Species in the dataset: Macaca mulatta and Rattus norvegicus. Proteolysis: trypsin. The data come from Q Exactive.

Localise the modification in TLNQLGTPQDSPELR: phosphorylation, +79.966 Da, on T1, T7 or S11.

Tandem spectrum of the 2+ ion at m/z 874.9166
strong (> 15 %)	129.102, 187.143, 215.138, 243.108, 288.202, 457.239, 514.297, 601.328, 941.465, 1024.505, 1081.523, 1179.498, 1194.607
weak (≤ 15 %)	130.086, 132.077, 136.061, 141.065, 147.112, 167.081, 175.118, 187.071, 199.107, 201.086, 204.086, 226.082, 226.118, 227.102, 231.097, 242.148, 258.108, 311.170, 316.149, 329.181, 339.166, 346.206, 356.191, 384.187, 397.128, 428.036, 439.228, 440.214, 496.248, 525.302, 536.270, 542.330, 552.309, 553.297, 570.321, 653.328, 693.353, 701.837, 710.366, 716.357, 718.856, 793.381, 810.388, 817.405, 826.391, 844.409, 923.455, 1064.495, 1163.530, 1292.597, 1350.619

The ion evidence from y5 at 601.328, y6 at 716.357 and y8 at 941.465 matches a modified T7 and not a modification on S11. Ion(s) b2 at 215.138, b4 at 457.239 and y10 at 1179.498: match for T7, no match for T1. It is on T7, making the peptide TLNQLGT[+79.9663]PQDSPELR.

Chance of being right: 99%
Peak labels: y1 at 175.12; y2 at 288.20; y4 at 514.30; y5 at 601.33; y6 at 716.36; y7 at 844.41; y8 at 941.47; y10 at 1179.50; b2 at 215.14; b3 at 329.18; b4 at 457.24; b5 at 570.32; y8-18 at 923.46; y9-98 at 1024.51; y10-98 at 1081.52; y11-98 at 1194.61; y13-98(2+) at 718.86; b3-18 at 311.17; b4-18 at 439.23; b4-17 at 440.21; b5-18 at 552.31; b5-17 at 553.30; a2 at 187.14; a5 at 542.33; int PE-28 at 199.11; int PQ at 226.12; int PE at 227.10; int QL at 242.15; int NQ at 243.11; int LNQ at 356.19